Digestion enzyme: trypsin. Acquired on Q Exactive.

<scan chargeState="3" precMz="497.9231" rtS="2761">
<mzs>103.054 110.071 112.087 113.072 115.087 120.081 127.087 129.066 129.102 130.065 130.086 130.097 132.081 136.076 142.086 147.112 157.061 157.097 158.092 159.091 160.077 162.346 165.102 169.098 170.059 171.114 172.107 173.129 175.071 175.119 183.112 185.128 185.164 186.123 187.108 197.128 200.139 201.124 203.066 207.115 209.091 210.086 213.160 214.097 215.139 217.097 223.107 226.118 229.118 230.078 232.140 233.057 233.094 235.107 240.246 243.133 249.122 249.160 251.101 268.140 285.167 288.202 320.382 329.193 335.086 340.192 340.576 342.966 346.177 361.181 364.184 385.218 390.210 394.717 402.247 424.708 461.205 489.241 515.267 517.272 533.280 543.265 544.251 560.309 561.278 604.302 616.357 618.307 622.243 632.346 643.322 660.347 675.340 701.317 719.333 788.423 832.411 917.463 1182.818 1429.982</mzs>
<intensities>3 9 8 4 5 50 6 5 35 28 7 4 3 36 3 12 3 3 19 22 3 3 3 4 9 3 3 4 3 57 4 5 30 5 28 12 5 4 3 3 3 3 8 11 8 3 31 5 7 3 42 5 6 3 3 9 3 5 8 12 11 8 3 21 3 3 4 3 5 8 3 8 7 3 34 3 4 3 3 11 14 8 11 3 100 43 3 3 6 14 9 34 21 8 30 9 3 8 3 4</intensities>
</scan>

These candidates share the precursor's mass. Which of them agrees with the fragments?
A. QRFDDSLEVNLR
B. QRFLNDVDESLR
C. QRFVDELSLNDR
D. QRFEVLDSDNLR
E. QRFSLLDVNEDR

QRFEVLDSDNLR (D).

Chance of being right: 0.99
Identified fragments:
112.087	R-NH3 immonium
120.081	F immonium
158.092	y(1)-NH3
175.071	DS-CO internal
175.119	y(1)
201.124	EV-CO internal
203.066	DS internal
229.118	EV internal
230.078	DN internal
268.140	b(2)-NH3
285.167	b(2)
288.202	y(2)
385.218	y(3)-NH3
402.247	y(3)
517.272	y(4)
533.280	a(4)
543.265	b(4)-H2O
544.251	b(4)-NH3
561.278	b(4)
604.302	y(5)
643.322	b(5)-NH3
660.347	b(5)
701.317	y(6)-H2O
719.333	y(6)
832.411	y(7)
Likely co-fragmented peptide: VLSYIEIGKEEGR [z=3] - b(2) 213.160, y(2) 232.140, y(3) 361.181, y(6) 675.340, y(7) 788.423, y(8) 917.463